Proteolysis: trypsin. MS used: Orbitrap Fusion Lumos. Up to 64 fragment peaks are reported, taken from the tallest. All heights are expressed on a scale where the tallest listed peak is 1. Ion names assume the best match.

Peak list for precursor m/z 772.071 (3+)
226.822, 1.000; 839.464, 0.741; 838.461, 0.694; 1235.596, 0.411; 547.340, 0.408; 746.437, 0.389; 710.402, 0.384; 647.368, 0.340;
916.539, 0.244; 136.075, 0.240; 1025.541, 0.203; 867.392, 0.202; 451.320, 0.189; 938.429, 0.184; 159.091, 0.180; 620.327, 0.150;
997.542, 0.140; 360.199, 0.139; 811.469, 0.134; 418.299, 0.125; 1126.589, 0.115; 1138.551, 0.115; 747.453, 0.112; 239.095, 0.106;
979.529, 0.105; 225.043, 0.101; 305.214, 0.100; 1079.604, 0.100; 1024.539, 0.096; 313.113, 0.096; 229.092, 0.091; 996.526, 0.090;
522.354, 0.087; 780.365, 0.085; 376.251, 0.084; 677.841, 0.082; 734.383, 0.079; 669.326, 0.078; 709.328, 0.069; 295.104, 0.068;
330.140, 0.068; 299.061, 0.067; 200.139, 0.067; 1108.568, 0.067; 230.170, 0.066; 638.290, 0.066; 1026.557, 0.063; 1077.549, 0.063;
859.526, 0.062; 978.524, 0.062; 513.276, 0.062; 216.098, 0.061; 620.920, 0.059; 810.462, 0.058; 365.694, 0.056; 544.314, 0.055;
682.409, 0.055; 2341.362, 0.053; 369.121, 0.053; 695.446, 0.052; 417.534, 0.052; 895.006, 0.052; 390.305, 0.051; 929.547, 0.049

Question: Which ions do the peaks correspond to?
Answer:
360.199: y3+
638.290: y5+
709.328: y6+
780.365: y7+
867.392: y8+
938.429: y9+
1138.551: y11+
1235.596: y12+
376.251: b1+
647.368: b4+
746.437: b5+
859.526: b6+
916.539: b7+
1079.604: b8+
136.075: Y immonium
305.214: intact tag

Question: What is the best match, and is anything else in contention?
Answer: {"(+304.21)-AVGDVIGYPSLASAAYDQGR": "very high"}

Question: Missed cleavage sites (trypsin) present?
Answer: There are none.

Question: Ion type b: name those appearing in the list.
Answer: b1, b4, b5, b6, b7 and b8.

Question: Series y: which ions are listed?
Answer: y3, y5, y6, y7, y8, y9, y11 and y12.

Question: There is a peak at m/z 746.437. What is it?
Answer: That peak, m/z 746.437, is b5+: the first 5 residues (AVGDV), charge 1+.